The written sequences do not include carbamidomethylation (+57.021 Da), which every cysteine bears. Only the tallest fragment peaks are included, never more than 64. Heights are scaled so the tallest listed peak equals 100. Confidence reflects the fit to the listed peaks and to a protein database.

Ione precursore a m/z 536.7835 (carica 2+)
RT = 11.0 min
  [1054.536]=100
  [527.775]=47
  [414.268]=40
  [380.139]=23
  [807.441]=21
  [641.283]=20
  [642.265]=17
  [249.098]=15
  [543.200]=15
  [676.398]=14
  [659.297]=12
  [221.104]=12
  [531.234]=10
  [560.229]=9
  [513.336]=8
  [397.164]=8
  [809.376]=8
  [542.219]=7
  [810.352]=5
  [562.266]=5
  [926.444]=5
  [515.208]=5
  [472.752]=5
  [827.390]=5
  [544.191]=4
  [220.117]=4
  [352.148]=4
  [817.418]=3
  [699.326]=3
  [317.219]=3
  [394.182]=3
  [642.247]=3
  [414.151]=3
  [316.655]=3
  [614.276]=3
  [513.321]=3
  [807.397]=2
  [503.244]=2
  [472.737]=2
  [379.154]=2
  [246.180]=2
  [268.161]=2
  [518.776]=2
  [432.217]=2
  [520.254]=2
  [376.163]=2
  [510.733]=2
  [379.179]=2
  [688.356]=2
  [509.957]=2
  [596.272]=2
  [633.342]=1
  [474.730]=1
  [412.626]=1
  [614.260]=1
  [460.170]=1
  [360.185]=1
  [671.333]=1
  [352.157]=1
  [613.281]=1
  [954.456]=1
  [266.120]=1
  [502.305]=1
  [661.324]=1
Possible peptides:
  QHMYVPAVK, probability 0.99
Modified residues: none; Calculated mass: 1071.5535 Da; Precursor mass error: -1.0 ppm; Explained intensity: 61%; Backbone bonds with an ion: 8 of 8; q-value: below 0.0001; Protein match: Cell membrane protein YLR413W (YLR413W, Q06689); Order not fixed by the main ion series: none
What each peak is: 246.180 -> y2, 249.098 -> b2-NH3, 266.120 -> b2, 317.219 -> y3, 379.154 -> b3-H2O, 380.139 -> b3-NH3, 397.164 -> b3, 414.268 -> y4, 472.752 -> y8(2+), 513.336 -> y5, 527.775 -> precursor-H2O(2+), 531.234 -> int(HMYV), 542.219 -> b4-H2O, 543.200 -> b4-NH3, 560.229 -> b4, 641.283 -> b5-H2O, 642.265 -> b5-NH3, 659.297 -> b5, 676.398 -> y6, 807.441 -> y7, 809.376 -> b7-H2O, 810.352 -> b7-NH3, 827.390 -> b7, 926.444 -> b8

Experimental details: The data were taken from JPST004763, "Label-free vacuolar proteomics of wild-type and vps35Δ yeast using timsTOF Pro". The sample analysed here came from Saccharomyces cerevisiae. Vacuoles were isolated from wild-type and vps35 deletion Saccharomyces cerevisiae grown to stationary phase and analysed by label-free proteomics. The aim was to identify retromer cargoes that accumulate in vacuoles when the retromer subunit Vps35 is missing. Recorded for this sample: strain: BY4741; material: isolated vacuoles; genotype: vps35 deletion; time: stationary phase. Enzyme used for proteolysis: trypsin. Data were collected on timsTOF Pro.